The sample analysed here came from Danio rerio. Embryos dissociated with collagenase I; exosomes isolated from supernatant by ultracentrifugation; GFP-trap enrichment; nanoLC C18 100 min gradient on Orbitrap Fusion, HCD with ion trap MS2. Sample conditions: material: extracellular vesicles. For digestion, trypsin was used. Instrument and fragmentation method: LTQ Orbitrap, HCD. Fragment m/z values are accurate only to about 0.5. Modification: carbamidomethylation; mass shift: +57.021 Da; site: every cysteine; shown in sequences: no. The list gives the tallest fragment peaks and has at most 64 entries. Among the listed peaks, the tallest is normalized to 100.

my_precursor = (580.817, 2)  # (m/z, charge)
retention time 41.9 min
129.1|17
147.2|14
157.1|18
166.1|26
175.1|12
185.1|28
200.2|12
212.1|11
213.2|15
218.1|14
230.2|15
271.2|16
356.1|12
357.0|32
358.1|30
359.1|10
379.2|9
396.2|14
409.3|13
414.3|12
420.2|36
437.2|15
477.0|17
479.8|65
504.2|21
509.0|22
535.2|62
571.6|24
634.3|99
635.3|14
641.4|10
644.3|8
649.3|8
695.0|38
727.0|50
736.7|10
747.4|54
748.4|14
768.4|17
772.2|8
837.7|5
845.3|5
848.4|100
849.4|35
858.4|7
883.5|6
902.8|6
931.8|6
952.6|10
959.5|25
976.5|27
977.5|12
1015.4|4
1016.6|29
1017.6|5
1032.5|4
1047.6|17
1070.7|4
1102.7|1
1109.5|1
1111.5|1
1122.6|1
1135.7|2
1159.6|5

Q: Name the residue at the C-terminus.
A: Arginine, i.e. R.

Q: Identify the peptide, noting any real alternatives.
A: LAQTLVDTGSR
Estimated confidence: firm, 99%

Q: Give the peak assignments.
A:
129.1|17 ?
147.2|14 ?
157.1|18 a2 or y1-H2O
166.1|26 ?
175.1|12 y1
185.1|28 b2
200.2|12 ?
212.1|11 ?
213.2|15 ?
218.1|14 ?
230.2|15 ?
271.2|16 ?
356.1|12 ?
357.0|32 ?
358.1|30 ?
359.1|10 ?
379.2|9 ?
396.2|14 b4-H2O
409.3|13 ?
414.3|12 b4
420.2|36 y4
437.2|15 ?
477.0|17 ?
479.8|65 y9-H2O^2
504.2|21 ?
509.0|22 ?
535.2|62 y5
571.6|24 p-H2O^2
634.3|99 y6
635.3|14 y6 M+1
641.4|10 ?
644.3|8 ?
649.3|8 ?
695.0|38 ?
727.0|50 ?
736.7|10 ?
747.4|54 y7
748.4|14 y7 M+1
768.4|17 ?
772.2|8 ?
837.7|5 ?
845.3|5 ?
848.4|100 y8
849.4|35 y8 M+1
858.4|7 ?
883.5|6 ?
902.8|6 ?
931.8|6 ?
952.6|10 ?
959.5|25 y9-NH3
976.5|27 y9
977.5|12 y9 M+1
1015.4|4 ?
1016.6|29 ?
1017.6|5 ?
1032.5|4 ?
1047.6|17 y10
1070.7|4 ?
1102.7|1 ?
1109.5|1 ?
1111.5|1 ?
1122.6|1 ?
1135.7|2 ?
1159.6|5 ?

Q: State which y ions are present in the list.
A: y1, y4, y5, y6, y7, y8, y9 and y10.

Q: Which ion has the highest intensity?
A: It is y8 at m/z 848.4: the last 8 residues (TLVDTGSR), charge 1+.

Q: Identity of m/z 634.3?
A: The ion y6 accounts for m/z 634.3: the last 6 residues (VDTGSR), charge 1+.